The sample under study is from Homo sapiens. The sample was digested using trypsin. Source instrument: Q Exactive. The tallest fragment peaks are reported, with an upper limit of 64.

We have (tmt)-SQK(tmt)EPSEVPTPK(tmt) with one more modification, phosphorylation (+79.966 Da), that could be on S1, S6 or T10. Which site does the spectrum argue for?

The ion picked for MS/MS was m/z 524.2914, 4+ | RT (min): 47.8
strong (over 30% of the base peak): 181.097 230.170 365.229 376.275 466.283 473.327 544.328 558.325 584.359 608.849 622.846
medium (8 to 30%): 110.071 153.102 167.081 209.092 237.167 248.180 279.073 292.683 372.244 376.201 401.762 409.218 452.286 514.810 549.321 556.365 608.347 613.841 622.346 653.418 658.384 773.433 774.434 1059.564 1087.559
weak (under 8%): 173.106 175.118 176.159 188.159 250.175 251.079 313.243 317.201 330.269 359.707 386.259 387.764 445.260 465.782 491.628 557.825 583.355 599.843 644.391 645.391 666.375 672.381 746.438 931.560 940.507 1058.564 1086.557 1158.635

Result: site T10, (tmt)-SQK(tmt)EPSEVPT(ph)PK(tmt). Looking at y4^2+ at 376.201, b6^2+ at 558.325 and b7^2+ at 622.846, the match is with T10, not with S6. A fit to b4^2+ at 466.283, b6^2+ at 558.325 and b7^2+ at 622.846 is obtained with T10 and not with S1.

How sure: almost certain
Assigned peaks:
584.359  int K(tmt)EP
473.327  y2
622.846  b7^2+
376.275  y1
230.170  whole tag
466.283  b4^2+
558.325  b6^2+
556.365  y3-98
549.321  b6-18^2+
401.762  b3^2+
237.167  y2^2+
279.073  int PT(ph)
613.841  b7-18^2+
653.418  y4-98
514.810  b5^2+
376.201  y4^2+
672.381  b8^2+
445.260  b2
317.201  b1
251.079  int PT(ph)-28
931.560  b4